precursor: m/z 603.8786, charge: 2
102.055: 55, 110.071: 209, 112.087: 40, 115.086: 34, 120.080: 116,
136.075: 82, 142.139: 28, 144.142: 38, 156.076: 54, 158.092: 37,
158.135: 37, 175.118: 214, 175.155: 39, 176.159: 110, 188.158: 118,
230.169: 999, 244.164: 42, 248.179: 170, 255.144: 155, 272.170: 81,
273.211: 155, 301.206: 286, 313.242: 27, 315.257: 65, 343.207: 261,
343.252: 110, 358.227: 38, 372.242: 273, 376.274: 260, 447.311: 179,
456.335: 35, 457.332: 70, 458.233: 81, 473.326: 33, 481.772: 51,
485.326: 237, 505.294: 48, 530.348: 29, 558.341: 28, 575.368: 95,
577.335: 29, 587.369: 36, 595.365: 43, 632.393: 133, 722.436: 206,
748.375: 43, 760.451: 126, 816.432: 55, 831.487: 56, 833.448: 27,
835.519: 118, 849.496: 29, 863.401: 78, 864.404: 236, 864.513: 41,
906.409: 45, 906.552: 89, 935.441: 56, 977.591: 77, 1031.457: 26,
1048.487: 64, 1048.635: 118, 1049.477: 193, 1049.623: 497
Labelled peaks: y(1) +K(+229.16) = 376.274, y(2) +A = 447.311, y(3) +Q = 575.368, y(4) +F = 722.436, y(5) +L = 835.519, y(6) +A = 906.552, b(1) +(+229.16)-A = 301.206, b(2) +A = 372.242, b(3) +L = 485.326, b(4) +F = 632.393, b(5) +Q = 760.451, b(6) +A = 831.487, y(3)-17 = 558.341, a(1) = 273.211, a(3) = 457.332, prec-17^2+ = 595.365, imm(F) = 120.080, cleaved tag = 230.169
Suggested sequence: (+229.16)-AALFQAK(+229.16) (prob. 0.90)
Modified residues: a TMT 6/10/11-plex tag on the N-terminus and a TMT 6/10/11-plex tag on K7
Molecular formula: C51[13C]8H97N11[15N]2O13
Calculated monoisotopic mass: 1205.7538 Da
Matched intensity: 47%
Protein: Lysosome membrane protein 2 (NEMVEDRAFT_v1g12228, A7SNL9)
Measured neutral mass: 1205.743 Da
Order not shown by the fragments: none

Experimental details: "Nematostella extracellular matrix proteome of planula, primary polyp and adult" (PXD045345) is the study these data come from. The sample comes from Nematostella vectensis. Conditions of this sample: material: decellularized mesoglea (extracellular matrix). Peptides were generated by digestion with trypsin. What were the spectra measured on? Q Exactive.